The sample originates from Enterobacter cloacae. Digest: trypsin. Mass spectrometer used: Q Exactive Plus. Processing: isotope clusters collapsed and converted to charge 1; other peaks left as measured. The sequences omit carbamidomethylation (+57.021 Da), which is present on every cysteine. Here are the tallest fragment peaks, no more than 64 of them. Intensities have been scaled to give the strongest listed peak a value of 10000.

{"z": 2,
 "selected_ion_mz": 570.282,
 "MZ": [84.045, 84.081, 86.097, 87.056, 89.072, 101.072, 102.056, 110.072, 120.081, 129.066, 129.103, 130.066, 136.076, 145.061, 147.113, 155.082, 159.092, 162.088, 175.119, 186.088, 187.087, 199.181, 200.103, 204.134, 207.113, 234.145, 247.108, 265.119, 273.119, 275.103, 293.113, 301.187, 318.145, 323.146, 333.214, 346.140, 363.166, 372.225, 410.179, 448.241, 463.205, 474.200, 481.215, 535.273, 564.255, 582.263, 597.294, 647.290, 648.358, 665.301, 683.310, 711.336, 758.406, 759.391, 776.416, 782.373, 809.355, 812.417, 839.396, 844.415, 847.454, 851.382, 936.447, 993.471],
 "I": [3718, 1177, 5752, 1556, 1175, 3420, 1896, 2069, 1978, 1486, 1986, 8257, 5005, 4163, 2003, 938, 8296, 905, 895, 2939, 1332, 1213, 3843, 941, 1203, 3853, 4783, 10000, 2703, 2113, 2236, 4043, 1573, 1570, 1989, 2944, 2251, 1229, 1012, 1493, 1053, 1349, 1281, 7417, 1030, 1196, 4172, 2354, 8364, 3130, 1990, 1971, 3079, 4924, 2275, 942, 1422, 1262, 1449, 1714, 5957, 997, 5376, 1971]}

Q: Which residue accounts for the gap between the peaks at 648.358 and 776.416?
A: The match is glutamine (Q): gap 128.058, residue mass 128.059.

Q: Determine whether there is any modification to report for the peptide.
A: No, nothing to report.

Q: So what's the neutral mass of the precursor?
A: 1138.549 Da, the result of (m/z minus 1.00728) times 2.

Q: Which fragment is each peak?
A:
- 84.045: imm(E-H2O)
- 84.081: imm(K-NH3)
- 86.097: imm(L/I)
- 101.072: imm(Q)
- 102.056: a1
- 129.103: y1-H2O
- 136.076: imm(Y)
- 147.113: y1
- 200.103: int. AQ
- 234.145: y2
- 265.119: a2
- 275.103: b2-H2O
- 293.113: b2
- 333.214: y3
- 346.140: b3-H2O
- 363.166: int. YAQ
- 448.241: y4
- 474.200: b4-H2O
- 535.273: y5
- 648.358: y6
- 758.406: y7-H2O
- 759.391: y7-NH3
- 776.416: y7
- 847.454: y8

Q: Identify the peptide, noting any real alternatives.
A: EYAQLSDVSK
Reliability: high, 99%
Runners-up: -

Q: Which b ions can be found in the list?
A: b2.

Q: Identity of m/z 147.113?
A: The ion y1 accounts for m/z 147.113: the last residue (K), charge 1+.

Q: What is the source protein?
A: Peptide chain release factor 1 (prfA, A0AB37VKP7), residues 41 to 50.

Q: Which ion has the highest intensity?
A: Assignment for m/z 265.119: a2, i.e. the first 2 residues (EY), charge 1+, minus CO.